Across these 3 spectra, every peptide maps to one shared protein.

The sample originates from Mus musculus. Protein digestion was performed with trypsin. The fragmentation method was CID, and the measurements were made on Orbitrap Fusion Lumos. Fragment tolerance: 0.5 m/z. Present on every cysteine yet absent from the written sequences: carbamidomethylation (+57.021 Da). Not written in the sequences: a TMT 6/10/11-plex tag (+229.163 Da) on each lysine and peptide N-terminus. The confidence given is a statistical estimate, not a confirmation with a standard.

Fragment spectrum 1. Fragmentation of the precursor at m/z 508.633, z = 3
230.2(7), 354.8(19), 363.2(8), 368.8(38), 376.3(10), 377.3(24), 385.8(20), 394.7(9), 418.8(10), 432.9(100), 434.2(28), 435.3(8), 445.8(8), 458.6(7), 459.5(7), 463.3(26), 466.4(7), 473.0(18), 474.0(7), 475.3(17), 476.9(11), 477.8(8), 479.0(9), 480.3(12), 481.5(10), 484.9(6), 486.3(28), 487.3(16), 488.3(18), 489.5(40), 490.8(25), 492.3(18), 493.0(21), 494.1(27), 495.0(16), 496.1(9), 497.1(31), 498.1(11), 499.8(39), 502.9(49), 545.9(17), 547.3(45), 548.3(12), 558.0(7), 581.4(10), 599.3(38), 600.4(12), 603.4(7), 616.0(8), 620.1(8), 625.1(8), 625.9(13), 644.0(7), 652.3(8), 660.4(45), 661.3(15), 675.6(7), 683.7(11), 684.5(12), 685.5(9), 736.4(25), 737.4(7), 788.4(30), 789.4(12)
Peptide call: QQIHQILASTR
Match probability: 99%
Peak identities: 363.2 y3; 434.2 y4; 547.3 y5; 660.4 y6; 788.4 y7; 394.7 y7(2+); 463.3 y8(2+); 486.3 b2; 599.3 b3; 736.4 b4; 368.8 b4(2+); 432.9 b5(2+); 489.5 b6(2+); 545.9 b7(2+); 675.6 b10(2+); 616.0 b9-H2O(2+); 581.4 b8(2+) or b3-H2O; 502.9 precursor-H2O(3+); 435.3 y4 iso1; 548.3 y5 iso1; 600.4 b3 iso1; 661.3 y6 iso1; 737.4 b4 iso1; 789.4 y7 iso1

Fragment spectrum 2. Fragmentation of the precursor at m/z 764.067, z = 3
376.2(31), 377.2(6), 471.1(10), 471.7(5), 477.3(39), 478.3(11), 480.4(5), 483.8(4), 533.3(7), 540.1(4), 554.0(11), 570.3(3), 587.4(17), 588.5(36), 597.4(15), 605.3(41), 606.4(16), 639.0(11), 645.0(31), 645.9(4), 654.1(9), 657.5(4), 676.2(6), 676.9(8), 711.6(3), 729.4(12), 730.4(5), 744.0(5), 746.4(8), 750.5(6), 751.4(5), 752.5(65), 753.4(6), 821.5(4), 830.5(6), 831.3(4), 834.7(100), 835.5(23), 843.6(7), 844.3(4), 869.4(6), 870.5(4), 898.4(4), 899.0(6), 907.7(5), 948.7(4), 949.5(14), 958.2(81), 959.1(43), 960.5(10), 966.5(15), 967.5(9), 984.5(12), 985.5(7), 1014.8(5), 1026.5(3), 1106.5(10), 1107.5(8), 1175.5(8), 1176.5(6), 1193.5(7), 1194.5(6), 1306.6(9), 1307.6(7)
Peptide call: SDTPVTEFSLDTYQTK
Match probability: 99%
Peak identities: 376.2 y1; 477.3 y2; 605.3 y3; 869.4 y5; 984.5 y6; 533.3 b3; 729.4 b5; 830.5 b6; 1106.5 b8; 554.0 b8(2+); 1193.5 b9; 597.4 b9(2+); 1306.6 b10; 654.1 b10(2+); 958.2 b15(2+); 587.4 y3-H2O; 750.5 y4-H2O; 966.5 y6-H2O; 1175.5 b9-H2O; 588.5 b9-H2O(2+); 645.0 b10-H2O(2+); 834.7 b13-H2O(2+); 898.4 b14-H2O(2+); 377.2 y1 iso1; 478.3 y2 iso1; 606.4 y3 iso1; 730.4 b5 iso1; 831.3 b6 iso1; 985.5 y6 iso1; 1107.5 b8 iso1; 1176.5 b9-H2O iso1; 1194.5 b9 iso1; 1307.6 b10 iso1

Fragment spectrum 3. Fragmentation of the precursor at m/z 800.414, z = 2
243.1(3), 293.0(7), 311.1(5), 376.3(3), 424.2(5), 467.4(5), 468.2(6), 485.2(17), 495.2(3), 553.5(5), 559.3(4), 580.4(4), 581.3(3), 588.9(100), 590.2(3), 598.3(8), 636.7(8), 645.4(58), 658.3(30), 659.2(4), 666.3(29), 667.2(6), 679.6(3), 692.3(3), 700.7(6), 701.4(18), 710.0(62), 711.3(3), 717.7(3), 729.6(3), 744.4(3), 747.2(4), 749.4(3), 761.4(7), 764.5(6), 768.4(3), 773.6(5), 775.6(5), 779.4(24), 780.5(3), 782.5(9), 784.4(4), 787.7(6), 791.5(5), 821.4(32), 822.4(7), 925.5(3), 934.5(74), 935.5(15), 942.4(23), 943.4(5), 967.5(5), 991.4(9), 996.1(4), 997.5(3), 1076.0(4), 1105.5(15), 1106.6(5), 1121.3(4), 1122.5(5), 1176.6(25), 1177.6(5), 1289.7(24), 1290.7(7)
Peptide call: GGSQVYIGNALEY
Match probability: 99%
Peak identities: 311.1 y2; 424.2 y3; 495.2 y4; 666.3 y6; 779.4 y7; 942.4 y8; 559.3 b4; 658.3 b5; 821.4 b6; 934.5 b7; 991.4 b8; 1105.5 b9; 1176.6 b10; 1289.7 b11; 293.0 y2-H2O; 761.4 y7-H2O; 925.5 y8-NH3; 791.5 precursor-H2O(2+); 659.2 b5 iso1; 667.2 y6 iso1; 780.5 y7 iso1; 822.4 b6 iso1; 935.5 b7 iso1; 943.4 y8 iso1; 1106.6 b9 iso1; 1177.6 b10 iso1; 1290.7 b11 iso1

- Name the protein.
  Collagen alpha-3(VI) chain (Col6a3, E9PWQ3).